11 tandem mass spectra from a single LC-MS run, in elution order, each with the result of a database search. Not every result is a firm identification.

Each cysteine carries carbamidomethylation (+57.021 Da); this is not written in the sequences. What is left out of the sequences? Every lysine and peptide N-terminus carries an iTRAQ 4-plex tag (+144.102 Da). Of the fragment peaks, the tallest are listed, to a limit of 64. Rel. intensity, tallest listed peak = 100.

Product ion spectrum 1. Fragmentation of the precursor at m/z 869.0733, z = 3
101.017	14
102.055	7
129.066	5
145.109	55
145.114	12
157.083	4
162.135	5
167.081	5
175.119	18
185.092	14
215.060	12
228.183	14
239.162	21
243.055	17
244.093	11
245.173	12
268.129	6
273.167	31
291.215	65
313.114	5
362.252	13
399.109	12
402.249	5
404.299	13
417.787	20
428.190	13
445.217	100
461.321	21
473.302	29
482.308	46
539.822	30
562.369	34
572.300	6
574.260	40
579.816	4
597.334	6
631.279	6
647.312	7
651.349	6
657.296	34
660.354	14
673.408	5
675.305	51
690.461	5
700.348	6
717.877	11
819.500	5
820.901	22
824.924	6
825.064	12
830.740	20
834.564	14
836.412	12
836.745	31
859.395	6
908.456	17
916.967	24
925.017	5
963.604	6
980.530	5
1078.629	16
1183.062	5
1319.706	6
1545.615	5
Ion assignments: 291.215 (y1); 404.299 (y2); 461.321 (y3); 562.369 (y4); 834.564 (y5); 417.787 (y5 2+); 963.604 (y6); 482.308 (y6 2+); 1078.629 (y7); 539.822 (y7 2+); 597.334 (y8 2+); 273.167 (b1); 445.217 (b3); 574.260 (b4); 675.305 (b5); 859.395 (b7); 473.302 (y6-H2O 2+); 1319.706 (y10-H3PO4); 660.354 (y10-H3PO4 2+); 824.924 (y13-H3PO4 2+); 916.967 (y15-H3PO4 2+); 428.190 (b3-NH3); 657.296 (b5-H2O); 245.173 (a1); 647.312 (a5); 836.412 (precursor-H3PO4 3+); 167.081 (PS-H2O internal); 185.092 (PS internal); 402.249 (EK internal); 102.055 (immonium E); 145.109 (intact tag); 836.745 (precursor-H3PO4 3+ isotope)
Top hit: QGDETPSTNNGS[Phospho]DDEKTGLK
Probability: 0.85
Alternative assignments: QGDETPST[Phospho]NNGSDDEKTGLK [0.10]
Explained intensity: 71%

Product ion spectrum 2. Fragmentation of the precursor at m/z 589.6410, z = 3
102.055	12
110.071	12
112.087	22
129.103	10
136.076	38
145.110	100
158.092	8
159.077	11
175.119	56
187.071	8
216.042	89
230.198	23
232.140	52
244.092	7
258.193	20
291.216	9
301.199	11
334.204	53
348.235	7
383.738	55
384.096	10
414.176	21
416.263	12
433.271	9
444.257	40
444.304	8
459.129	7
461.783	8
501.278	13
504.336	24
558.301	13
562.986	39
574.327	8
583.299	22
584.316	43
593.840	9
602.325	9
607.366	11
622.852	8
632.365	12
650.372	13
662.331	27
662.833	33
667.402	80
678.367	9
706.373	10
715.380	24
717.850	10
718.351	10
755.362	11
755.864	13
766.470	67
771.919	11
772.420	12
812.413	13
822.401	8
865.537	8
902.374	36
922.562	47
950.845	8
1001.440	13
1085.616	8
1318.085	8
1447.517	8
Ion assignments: 175.119 (y1); 232.140 (y2); 504.336 (y3); 667.402 (y4); 334.204 (y4 2+); 766.470 (y5); 383.738 (y5 2+); 865.537 (y6); 433.271 (y6 2+); 922.562 (y7); 461.783 (y7 2+); 583.299 (y8 2+); 662.331 (y10 2+); 755.362 (y12 2+); 258.193 (b1); 444.257 (b3); 501.278 (b4); 602.325 (b5); 902.374 (b7); 1001.440 (b8); 158.092 (y1-NH3); 650.372 (y4-NH3); 717.850 (y11-H2O 2+); 584.316 (b5-H2O); 230.198 (a1); 416.263 (a3); 159.077 (GT internal); 187.071 (GE internal); 244.092 (GEG internal); 459.129 (GTY[Phospho]G internal); 102.055 (immonium E); 112.087 (immonium R-NH3); 136.076 (immonium Y); 216.042 (immonium Y(ph)); 145.110 (intact tag); 662.833 (y10 2+ isotope); 718.351 (y11-H2O 2+ isotope); 755.864 (y12 2+ isotope)
Top hit: IGEGTY[Phospho]GVVYKGR
Probability: 0.95
Explained intensity: 78%; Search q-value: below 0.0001

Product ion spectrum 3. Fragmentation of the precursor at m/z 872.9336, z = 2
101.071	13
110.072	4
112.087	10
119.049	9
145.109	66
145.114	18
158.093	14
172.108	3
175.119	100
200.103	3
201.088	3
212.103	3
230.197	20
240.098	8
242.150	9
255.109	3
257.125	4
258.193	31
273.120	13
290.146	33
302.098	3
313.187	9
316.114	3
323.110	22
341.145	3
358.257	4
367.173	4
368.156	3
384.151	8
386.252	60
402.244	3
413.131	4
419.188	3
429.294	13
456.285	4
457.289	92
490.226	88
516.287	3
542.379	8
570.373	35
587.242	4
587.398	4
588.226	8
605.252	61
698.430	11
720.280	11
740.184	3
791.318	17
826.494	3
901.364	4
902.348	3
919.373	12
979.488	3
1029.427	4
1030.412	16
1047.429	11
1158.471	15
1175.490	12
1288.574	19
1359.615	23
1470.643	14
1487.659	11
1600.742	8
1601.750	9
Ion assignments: 175.119 (y1); 290.146 (y2); 419.188 (y3); 490.226 (y4); 605.252 (y5); 720.280 (y6); 791.318 (y7); 919.373 (y8); 1047.429 (y9); 1175.490 (y10); 1288.574 (y11); 1359.615 (y12); 1487.659 (y13); 258.193 (b1); 386.252 (b2); 457.289 (b3); 570.373 (b4); 698.430 (b5); 826.494 (b6); 158.093 (y1-NH3); 273.120 (y2-NH3); 587.242 (y5-H2O); 588.226 (y5-NH3); 901.364 (y8-H2O); 902.348 (y8-NH3); 1029.427 (y9-H2O); 1030.412 (y9-NH3); 1158.471 (y10-NH3); 1470.643 (y13-NH3); 230.197 (a1); 358.257 (a2); 429.294 (a3); 542.379 (a4); 172.108 (QA-CO internal); 200.103 (QA internal); 201.088 (AE internal); 242.150 (LQ internal); 257.125 (QQ internal); 302.098 (ADD internal); 313.187 (QAL internal); 316.114 (DAE internal); 101.071 (immonium Q); 112.087 (immonium R-NH3); 145.109 (intact tag)
Top hit: IQALQQQADDAEDR
Probability: 0.99
Explained intensity: 88%; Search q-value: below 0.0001

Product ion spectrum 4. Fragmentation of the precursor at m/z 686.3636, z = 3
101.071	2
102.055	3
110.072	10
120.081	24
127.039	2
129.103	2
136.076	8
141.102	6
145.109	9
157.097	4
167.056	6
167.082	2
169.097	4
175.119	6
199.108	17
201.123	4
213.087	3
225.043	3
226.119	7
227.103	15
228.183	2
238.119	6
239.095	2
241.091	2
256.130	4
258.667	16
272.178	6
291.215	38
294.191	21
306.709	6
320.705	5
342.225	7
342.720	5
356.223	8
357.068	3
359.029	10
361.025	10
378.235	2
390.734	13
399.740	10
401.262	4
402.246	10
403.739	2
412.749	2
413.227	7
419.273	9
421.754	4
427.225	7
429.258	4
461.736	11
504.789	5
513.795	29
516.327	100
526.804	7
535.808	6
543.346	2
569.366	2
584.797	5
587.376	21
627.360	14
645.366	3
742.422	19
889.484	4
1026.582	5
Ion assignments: 291.215 (y1); 419.273 (y2); 516.327 (y3); 258.667 (y3 2+); 645.366 (y4); 742.422 (y5); 889.484 (y6); 427.225 (b5 2+); 584.797 (b8 2+); 401.262 (y2-H2O); 402.246 (y2-NH3); 627.360 (y4-H2O); 587.376 (b3-H3PO4); 294.191 (b3-H3PO4 2+); 342.720 (b4-H3PO4 2+); 378.235 (b5-H3PO4 2+); 421.754 (b6-H3PO4 2+); 461.736 (b6-H2O 2+); 535.808 (b8-H3PO4 2+); 141.102 (PA-CO internal); 169.097 (PA internal); 199.108 (PE-CO internal); 201.123 (SL internal); 226.119 (PQ internal); 227.103 (PE internal); 238.119 (PAS-H2O internal); 256.130 (PAS internal); 101.071 (immonium Q); 102.055 (immonium E); 120.081 (immonium F); 145.109 (intact tag)
Top hit: KTS[Phospho]PASLDFPEPQK
Probability: 0.90
Alternative assignments: KT[Phospho]SPASLDFPEPQK [0.05]
Explained intensity: 67%

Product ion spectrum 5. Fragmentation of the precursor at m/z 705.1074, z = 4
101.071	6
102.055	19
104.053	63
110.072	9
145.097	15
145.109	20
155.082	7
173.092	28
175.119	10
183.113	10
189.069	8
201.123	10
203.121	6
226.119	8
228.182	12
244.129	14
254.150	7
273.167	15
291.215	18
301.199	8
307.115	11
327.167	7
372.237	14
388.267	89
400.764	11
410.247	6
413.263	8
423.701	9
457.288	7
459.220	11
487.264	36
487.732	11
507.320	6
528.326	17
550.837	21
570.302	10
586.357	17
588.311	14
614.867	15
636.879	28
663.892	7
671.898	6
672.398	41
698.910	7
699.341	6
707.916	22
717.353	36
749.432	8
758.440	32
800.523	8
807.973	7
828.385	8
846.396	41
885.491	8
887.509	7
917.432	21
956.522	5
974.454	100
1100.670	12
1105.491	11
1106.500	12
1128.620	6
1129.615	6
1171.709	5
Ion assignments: 291.215 (y1); 388.267 (y2); 273.167 (b1); 372.237 (b2); 487.264 (b3); 588.311 (b4); 717.353 (b5); 846.396 (b6); 917.432 (b7); 974.454 (b8); 1105.491 (b9); 457.288 (y3-H3PO4); 528.326 (y4-H3PO4); 800.523 (y5-H3PO4); 400.764 (y5-H3PO4 2+); 507.320 (y7-H3PO4 2+); 1100.670 (y8-H3PO4); 550.837 (y8-H3PO4 2+); 1171.709 (y9-H3PO4); 586.357 (y9-H3PO4 2+); 636.879 (y10-H3PO4 2+); 672.398 (y11-H3PO4 2+); 707.916 (y12-H3PO4 2+); 758.440 (y13-H3PO4 2+); 807.973 (y14-H3PO4 2+); 570.302 (b4-H2O); 699.341 (b5-H2O); 828.385 (b6-H2O); 145.097 (TA-CO internal); 155.082 (TA-H2O internal); 173.092 (TA internal); 183.113 (VT-H2O internal); 189.069 (GM internal); 201.123 (VT internal); 226.119 (TAA-H2O internal); 244.129 (TAA internal); 101.071 (immonium Q); 102.055 (immonium E); 104.053 (immonium M); 145.109 (intact tag); 1106.500 (b9 isotope)
Top hit: QVDTEEAGMVTAATASNVKAS[Phospho]PK
Probability: 0.99
Explained intensity: 82%

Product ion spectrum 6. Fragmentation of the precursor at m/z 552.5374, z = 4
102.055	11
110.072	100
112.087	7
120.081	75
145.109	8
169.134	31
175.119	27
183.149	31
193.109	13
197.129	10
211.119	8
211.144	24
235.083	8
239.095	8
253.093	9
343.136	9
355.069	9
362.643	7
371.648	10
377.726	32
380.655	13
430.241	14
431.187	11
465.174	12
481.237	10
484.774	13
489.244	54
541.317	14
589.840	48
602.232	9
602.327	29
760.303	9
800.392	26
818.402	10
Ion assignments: 175.119 (y1); 489.244 (b3); 602.327 (b4); 818.402 (b6); 377.726 (y5-H3PO4 2+); 484.774 (y7-H3PO4 2+); 541.317 (y8-H3PO4 2+); 589.840 (y9-H3PO4 2+); 800.392 (b6-H2O); 183.149 (LP-CO internal); 211.144 (LP internal); 102.055 (immonium E); 110.072 (immonium H); 112.087 (immonium R-NH3); 145.109 (intact tag)
Top hit: ETNLESLPLVDTHS[Phospho]KR
Probability: 0.60
Alternative assignments: ETNLESLPLVDT[Phospho]HSKR [0.40]

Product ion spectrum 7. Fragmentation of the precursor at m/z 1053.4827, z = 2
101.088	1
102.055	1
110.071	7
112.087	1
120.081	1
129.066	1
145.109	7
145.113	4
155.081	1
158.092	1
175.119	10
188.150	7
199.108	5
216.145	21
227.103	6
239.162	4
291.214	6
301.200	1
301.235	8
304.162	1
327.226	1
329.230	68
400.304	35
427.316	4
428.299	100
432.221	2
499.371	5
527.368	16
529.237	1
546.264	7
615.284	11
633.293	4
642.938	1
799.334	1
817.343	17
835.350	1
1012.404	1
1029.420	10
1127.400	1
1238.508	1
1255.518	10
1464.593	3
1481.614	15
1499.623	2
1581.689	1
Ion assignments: 175.119 (y1); 304.162 (y2); 432.221 (y3); 546.264 (y4); 633.293 (y5); 1127.400 (y9); 216.145 (b1); 329.230 (b2); 428.299 (b3); 527.368 (b4); 158.092 (y1-NH3); 529.237 (y4-NH3); 615.284 (y5-H2O); 817.343 (y7-H3PO4); 1029.420 (y9-H3PO4); 1255.518 (y11-H3PO4); 1481.614 (y13-H3PO4); 188.150 (a1); 301.235 (a2); 400.304 (a3); 499.371 (a4); 199.108 (PE-CO internal); 227.103 (PE internal); 102.055 (immonium E); 112.087 (immonium R-NH3); 145.109 (intact tag)
Top hit: ALVVPEPEPDS[Phospho]DSNQER
Probability: 0.50
Alternative assignments: ALVVPEPEPDSDS[Phospho]NQER [0.50]

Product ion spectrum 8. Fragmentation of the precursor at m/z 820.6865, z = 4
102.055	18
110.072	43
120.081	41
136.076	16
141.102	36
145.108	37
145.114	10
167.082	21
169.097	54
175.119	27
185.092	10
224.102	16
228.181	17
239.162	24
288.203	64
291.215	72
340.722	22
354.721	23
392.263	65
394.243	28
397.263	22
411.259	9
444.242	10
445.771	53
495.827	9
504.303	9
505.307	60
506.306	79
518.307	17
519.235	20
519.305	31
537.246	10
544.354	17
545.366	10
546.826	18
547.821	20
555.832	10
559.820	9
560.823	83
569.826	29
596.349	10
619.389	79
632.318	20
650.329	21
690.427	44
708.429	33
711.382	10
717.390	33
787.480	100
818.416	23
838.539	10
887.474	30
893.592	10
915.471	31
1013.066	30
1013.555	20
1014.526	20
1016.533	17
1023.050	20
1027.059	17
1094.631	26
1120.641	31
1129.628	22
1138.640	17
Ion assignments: 291.215 (y1); 392.263 (y2); 506.306 (y3); 619.389 (y4); 690.427 (y5); 787.480 (y6); 394.243 (y6 2+); 1129.628 (y10); 545.366 (b2); 708.429 (b3); 354.721 (b3 2+); 411.259 (b4 2+); 1013.555 (y17-H2O 2+); 445.771 (b5-H3PO4 2+); 519.305 (b6-H3PO4 2+); 569.826 (b7-H3PO4 2+); 1027.059 (b14-H3PO4 2+); 141.102 (PA-CO internal); 167.082 (PS-H2O internal); 169.097 (PA internal); 185.092 (PS internal); 596.349 (PPEK internal); 711.382 (PPEKD internal); 818.416 (PEKDGF internal); 102.055 (immonium E); 120.081 (immonium F); 136.076 (immonium Y); 145.108 (intact tag)
Top hit: QKYLS[Phospho]FTPPEKDGFPSGTPALNTK
Probability: 0.98
Explained intensity: 54%; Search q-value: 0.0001

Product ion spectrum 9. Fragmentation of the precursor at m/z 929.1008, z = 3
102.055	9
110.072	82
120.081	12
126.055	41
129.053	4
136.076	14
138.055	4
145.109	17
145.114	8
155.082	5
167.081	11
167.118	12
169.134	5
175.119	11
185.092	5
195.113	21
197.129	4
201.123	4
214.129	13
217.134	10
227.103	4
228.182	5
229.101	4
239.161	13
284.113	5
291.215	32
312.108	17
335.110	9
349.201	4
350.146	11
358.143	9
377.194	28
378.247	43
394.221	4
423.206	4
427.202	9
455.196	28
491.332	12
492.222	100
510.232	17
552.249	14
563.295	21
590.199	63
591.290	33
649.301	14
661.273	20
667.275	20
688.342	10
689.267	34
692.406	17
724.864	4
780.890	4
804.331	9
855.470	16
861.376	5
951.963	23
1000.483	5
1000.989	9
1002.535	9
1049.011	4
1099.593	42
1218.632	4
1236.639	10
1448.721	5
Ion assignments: 291.215 (y1); 378.247 (y2); 491.332 (y3); 692.406 (y5); 855.470 (y6); 1002.535 (y7); 1099.593 (y8); 1236.639 (y9); 1448.721 (y11); 724.864 (y11 2+); 951.963 (y15 2+); 1000.483 (y16 2+); 1049.011 (y17 2+); 312.108 (b1); 590.199 (b3); 689.267 (b4); 1218.632 (y9-H2O); 377.194 (b2-H3PO4); 492.222 (b3-H3PO4); 591.290 (b4-H3PO4); 688.342 (b5-H3PO4); 284.113 (a1); 661.273 (a4); 167.118 (PP-CO internal); 169.134 (VP-CO internal); 195.113 (PP internal); 197.129 (VP internal); 201.123 (IS internal); 227.103 (EP internal); 229.101 (PM internal); 350.146 (PDH internal); 358.143 (PME internal); 423.206 (PPPM internal); 455.196 (PPME internal); 552.249 (PPPME internal); 649.301 (PPPPME internal); 667.275 (PPMEPD internal); 102.055 (immonium E); 110.072 (immonium H); 120.081 (immonium F); 136.076 (immonium Y); 145.109 (intact tag); 1000.989 (y16 2+ isotope)
Top hit: S[Phospho]YDVPPPPMEPDHPFYSNISK
Probability: 0.99
Explained intensity: 80%; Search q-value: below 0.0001

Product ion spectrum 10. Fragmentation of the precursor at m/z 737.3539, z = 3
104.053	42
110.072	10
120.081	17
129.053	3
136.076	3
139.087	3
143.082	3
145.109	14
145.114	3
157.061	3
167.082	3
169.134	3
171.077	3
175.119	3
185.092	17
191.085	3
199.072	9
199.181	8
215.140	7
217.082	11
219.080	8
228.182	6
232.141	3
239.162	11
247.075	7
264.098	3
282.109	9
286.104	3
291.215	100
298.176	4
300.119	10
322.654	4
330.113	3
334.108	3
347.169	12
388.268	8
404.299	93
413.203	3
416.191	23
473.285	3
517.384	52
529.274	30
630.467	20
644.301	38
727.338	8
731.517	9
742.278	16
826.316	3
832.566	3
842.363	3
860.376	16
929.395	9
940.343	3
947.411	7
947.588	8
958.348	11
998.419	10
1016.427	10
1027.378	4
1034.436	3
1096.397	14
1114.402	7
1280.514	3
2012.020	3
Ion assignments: 291.215 (y1); 404.299 (y2); 517.384 (y3); 630.467 (y4); 731.517 (y5); 832.566 (y6); 947.588 (y7); 232.141 (b1); 347.169 (b2); 742.278 (b5); 958.348 (b7); 416.191 (b3-H3PO4); 529.274 (b4-H3PO4); 644.301 (b5-H3PO4); 860.376 (b7-H3PO4); 940.343 (b7-H2O); 947.411 (b8-H3PO4); 1027.378 (b8-H2O); 1034.436 (b9-H3PO4); 1114.402 (b9-H2O); 1280.514 (b11-H3PO4); 191.085 (SM-CO internal); 199.072 (DT-H2O internal); 215.140 (TL internal); 217.082 (DT internal); 219.080 (SM internal); 247.075 (MD internal); 334.108 (SMD internal); 104.053 (immonium M); 145.109 (intact tag)
Top hit: SDS[Phospho]LDTDSSMDTTLILK
Probability: 0.99
Explained intensity: 73%; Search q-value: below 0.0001

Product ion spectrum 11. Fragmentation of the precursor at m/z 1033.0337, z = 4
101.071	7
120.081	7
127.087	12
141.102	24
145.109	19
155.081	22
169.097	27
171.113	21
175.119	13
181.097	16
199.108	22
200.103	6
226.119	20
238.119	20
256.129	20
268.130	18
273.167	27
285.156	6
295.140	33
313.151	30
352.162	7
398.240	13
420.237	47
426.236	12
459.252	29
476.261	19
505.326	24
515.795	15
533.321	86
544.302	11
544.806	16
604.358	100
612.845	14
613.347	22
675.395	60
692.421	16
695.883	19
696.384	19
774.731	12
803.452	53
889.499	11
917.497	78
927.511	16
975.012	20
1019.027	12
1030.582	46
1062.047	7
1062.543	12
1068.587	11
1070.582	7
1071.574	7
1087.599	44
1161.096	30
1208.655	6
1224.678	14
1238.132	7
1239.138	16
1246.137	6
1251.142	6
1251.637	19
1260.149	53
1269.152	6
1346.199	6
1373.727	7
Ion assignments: 175.119 (y1); 476.261 (y4); 927.511 (y8); 1224.678 (y11); 612.845 (y11 2+); 273.167 (b1); 420.237 (b2); 533.321 (b3); 604.358 (b4); 675.395 (b5); 803.452 (b6); 917.497 (b7); 1030.582 (b8); 1087.599 (b9); 695.883 (y13-H3PO4 2+); 975.012 (y19-H3PO4 2+); 1062.047 (y21-H3PO4 2+); 1161.096 (y23-H3PO4 2+); 1260.149 (y25-H3PO4 2+); 1070.582 (b9-NH3); 505.326 (a3); 889.499 (a7); 127.087 (GP-CO internal); 141.102 (PA-CO internal); 155.081 (GP internal); 169.097 (PA internal); 171.113 (LG internal); 181.097 (PT-H2O internal); 199.108 (PT internal); 200.103 (AQ internal); 226.119 (GPA internal); 238.119 (PAS-H2O internal); 256.129 (PAS internal); 285.156 (NLG internal); 313.151 (GPAS internal); 426.236 (PASGL internal); 696.384 (PTPRPF internal); 101.071 (immonium Q); 120.081 (immonium F); 145.109 (intact tag); 1062.543 (y21-H3PO4 2+ isotope)
Top hit: QFIAAQNLGPASGLPTPTSSPSSSSLPS[Phospho]PLSPTPRPFGR
Probability: 0.85
Explained intensity: 79%

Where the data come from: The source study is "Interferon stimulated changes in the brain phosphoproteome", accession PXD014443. Sample: Mus musculus. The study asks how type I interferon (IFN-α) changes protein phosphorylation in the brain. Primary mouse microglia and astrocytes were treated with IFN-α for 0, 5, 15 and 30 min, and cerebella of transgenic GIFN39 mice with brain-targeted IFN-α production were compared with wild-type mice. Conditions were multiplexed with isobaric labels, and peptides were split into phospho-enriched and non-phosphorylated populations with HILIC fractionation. Conditions of this sample: material: primary astrocytes; extract: singly phosphorylated peptides; fraction: 2. Enzymatic digestion was performed using trypsin. Which instrument? Q Exactive.